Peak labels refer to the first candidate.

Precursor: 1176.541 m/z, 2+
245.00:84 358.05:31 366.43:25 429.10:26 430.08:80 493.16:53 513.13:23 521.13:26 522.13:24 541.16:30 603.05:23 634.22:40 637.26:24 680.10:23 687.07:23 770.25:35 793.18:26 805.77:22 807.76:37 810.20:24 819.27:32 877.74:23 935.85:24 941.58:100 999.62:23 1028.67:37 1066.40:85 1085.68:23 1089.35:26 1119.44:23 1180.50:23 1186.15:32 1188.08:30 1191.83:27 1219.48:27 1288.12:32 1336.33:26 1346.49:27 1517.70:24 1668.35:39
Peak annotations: b2+ = 245.00, y4+ = 430.08, y5-NH3+ = 541.16, y7+ = 819.27, y20++ = 1119.44, y12+ = 1346.49
Candidates:
* DEAPM(+15.99)LYIGEEVGIC(+57.02)TQPDAK	strong
Modified residues: oxidation on M5 and carbamidomethylation on C15
Elemental formula: C100H158N24O37S2
Calculated mass: 2351.0661 Da
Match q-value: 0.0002
Precursor neutral mass: 2351.067 Da
Residues the ladder does not order: A3-G9, E10-I14, C15-Q17, P18-K21

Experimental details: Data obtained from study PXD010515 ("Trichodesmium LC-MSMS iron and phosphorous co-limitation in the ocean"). Organism: Trichodesmium erythraeum IMS101. Experimental condition: strain: IMS101. Proteins were digested with trypsin. Data were collected on Orbitrap Fusion. MS2 resolution: low (0.5 m/z tolerance).